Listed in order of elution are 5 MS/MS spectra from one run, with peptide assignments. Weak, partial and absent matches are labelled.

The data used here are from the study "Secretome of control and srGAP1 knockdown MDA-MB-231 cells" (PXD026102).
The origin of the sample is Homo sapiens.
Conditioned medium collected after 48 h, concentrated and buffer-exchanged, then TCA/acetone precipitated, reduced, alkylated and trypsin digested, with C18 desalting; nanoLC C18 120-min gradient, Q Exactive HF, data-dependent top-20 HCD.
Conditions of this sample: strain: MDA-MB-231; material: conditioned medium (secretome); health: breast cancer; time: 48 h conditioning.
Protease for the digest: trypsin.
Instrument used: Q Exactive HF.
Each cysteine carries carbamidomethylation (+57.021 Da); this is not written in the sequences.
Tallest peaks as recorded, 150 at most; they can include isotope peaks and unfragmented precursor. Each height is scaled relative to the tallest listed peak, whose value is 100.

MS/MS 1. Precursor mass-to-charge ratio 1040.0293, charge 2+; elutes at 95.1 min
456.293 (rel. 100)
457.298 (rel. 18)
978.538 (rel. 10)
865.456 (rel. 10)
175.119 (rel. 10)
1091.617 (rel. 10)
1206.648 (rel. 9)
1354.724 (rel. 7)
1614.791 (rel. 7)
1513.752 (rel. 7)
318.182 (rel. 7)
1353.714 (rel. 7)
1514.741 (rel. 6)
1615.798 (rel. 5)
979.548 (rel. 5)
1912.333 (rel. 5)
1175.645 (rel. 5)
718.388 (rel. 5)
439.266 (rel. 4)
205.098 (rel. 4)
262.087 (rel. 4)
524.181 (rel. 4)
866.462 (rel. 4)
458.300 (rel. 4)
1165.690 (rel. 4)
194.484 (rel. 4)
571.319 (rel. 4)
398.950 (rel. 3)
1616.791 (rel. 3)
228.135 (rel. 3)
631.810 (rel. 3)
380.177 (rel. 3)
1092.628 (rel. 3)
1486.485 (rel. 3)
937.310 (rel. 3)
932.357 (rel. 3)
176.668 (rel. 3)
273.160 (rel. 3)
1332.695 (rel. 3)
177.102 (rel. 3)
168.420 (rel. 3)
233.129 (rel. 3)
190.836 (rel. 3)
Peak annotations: y1 at 175.119, y4 at 456.293, y5 at 571.319, y6 at 718.388, y7 at 865.456, y8 at 978.538, y9 at 1091.617, y10 at 1206.648, y11 at 1353.714, y12 at 1513.752, y13 at 1614.791, b2 at 205.098, b3 at 318.182, y4-NH3 at 439.266, a2 at 177.102, TC internal at 262.087, TCFD internal at 524.181, y4 iso1 at 457.298, y4 iso2 at 458.300, y7 iso1 at 866.462, y8 iso1 at 979.548, y9 iso1 at 1092.628, y11 iso1 at 1354.724, y13 iso1 at 1615.798, y13 iso2 at 1616.791
Potential peptides:
#1 FGIFTCFDILFFDPAIR	high
Protein: Biotinidase (BTD, P43251)

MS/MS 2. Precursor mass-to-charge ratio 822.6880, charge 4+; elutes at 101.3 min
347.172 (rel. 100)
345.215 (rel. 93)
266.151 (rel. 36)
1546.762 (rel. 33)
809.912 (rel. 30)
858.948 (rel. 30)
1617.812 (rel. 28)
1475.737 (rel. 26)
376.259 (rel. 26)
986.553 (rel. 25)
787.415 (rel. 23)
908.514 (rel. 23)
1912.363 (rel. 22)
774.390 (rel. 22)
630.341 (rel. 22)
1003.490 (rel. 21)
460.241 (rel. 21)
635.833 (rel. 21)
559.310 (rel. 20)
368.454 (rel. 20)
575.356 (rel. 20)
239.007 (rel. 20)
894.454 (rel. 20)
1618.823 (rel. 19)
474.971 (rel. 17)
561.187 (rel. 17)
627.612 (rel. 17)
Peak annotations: y3 at 345.215, y4 at 460.241, y5 at 559.310, y7 at 787.415, y9 at 986.553, y11²⁺ at 630.341, y13 at 1475.737, y14 at 1546.762, y15 at 1617.812, y16²⁺ at 858.948, y17²⁺ at 894.454, b3 at 347.172, y15 iso1 at 1618.823
Potential peptides:
#1 AQFVPLPVSVSVEFAVAATDCIAKEVVDPTK	fairly high
Protein: Alpha-2-HS-glycoprotein (AHSG, P12763)

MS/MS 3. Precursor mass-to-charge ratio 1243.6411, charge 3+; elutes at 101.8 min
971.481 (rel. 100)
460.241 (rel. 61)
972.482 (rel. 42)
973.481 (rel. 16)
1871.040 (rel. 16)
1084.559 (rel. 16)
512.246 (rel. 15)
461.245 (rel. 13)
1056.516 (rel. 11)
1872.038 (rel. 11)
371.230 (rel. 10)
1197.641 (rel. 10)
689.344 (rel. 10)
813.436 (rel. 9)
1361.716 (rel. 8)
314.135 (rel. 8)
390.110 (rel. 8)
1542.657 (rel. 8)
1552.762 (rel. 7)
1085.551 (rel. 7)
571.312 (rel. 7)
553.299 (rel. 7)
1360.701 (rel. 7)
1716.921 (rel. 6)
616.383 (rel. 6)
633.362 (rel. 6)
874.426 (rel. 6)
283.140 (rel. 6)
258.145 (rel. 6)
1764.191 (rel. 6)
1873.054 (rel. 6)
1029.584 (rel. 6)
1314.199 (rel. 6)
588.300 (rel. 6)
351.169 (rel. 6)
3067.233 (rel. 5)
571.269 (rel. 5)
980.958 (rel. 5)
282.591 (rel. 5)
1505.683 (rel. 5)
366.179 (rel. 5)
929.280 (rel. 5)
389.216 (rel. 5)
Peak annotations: y4 at 460.241, y5 at 588.300, y6 at 689.344, y8 at 874.426, y9 at 971.481, y10 at 1084.559, y11 at 1197.641, y12 at 1360.701, y15 at 1716.921, b2 at 258.145, b3 at 371.230, b5 at 571.312, b7 at 813.436, b9 at 1056.516, y5-NH3 at 571.269, b5-H2O at 553.299, PNA internal at 283.140, PES internal at 314.135, CND internal at 390.110, PNATQ internal at 512.246, y4 iso1 at 461.245, y9 iso1 at 972.482, y9 iso2 at 973.481, y12 iso1 at 1361.716
Potential peptides:
#1 EKIEAELQDICNDVLELLDKYLIPNATQPESK	fairly high
Protein: 14-3-3 protein beta/alpha (YWHAB, P31946)

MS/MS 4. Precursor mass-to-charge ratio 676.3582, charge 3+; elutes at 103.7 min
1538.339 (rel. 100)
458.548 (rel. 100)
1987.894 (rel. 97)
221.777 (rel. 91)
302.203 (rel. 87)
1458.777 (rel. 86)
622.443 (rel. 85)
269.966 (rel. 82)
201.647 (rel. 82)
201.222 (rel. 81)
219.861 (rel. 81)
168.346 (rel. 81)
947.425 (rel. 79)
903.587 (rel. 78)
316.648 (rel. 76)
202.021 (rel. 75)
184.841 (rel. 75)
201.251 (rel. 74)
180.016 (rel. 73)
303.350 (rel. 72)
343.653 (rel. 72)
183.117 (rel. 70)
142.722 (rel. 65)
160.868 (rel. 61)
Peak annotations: y5²⁺ at 316.648
Potential peptides:
#1 NAEQAATQLKVQLQEAER	low

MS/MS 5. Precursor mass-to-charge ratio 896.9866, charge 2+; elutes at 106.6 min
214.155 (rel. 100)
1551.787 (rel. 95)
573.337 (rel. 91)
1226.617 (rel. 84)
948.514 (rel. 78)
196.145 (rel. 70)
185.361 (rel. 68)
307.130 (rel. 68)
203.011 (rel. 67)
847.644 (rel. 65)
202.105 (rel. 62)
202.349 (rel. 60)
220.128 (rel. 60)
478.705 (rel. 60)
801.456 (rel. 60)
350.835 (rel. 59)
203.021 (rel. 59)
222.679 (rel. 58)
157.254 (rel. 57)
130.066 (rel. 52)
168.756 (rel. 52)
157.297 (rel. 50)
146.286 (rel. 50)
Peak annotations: y5 at 573.337, y7 at 801.456, y8 at 948.514, y14 at 1551.787, a2 at 214.155
Potential peptides:
#1 QIVAGVNYFLDVELGR	fairly high
Protein: Cystatin-C (CST3, P01034)